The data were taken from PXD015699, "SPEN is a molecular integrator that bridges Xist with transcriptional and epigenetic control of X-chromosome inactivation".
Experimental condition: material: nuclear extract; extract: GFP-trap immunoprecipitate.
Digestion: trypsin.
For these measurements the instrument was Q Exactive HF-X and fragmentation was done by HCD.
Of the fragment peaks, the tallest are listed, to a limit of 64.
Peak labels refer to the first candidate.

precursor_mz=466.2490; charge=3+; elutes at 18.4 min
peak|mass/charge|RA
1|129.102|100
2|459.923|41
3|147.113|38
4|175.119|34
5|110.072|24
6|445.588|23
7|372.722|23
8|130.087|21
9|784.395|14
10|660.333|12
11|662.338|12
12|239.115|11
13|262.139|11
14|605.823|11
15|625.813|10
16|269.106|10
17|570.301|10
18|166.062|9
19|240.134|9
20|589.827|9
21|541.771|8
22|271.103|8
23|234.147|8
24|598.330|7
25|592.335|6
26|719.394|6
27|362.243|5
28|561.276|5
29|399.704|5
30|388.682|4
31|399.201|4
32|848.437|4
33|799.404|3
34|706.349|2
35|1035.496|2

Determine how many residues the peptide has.
11 residues long.

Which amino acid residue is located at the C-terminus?
K (lysine).

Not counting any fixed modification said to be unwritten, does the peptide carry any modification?
Negative.

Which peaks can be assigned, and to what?
147.113 y1+ +K, 234.147 y2+ +S, 362.243 y3+ +K, 719.394 y6+ +DLE, 848.437 y7+ +E, 570.301 y9++ +YK, 1035.496 b8+, 625.813 b10++ +KS, 129.102 y1-H2O+, 130.087 y1-NH3+, 240.134 b2-H2O+, 660.333 b5-H2O+, 388.682 b6-NH3++

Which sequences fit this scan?
KEYKEDLEKSK, almost certain, 99%

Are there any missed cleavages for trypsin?
Cleavage was missed after K1, K4 and K9, for a total of 3.

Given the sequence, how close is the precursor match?
m/z (calc) = 466.2488; error = +0.4 ppm.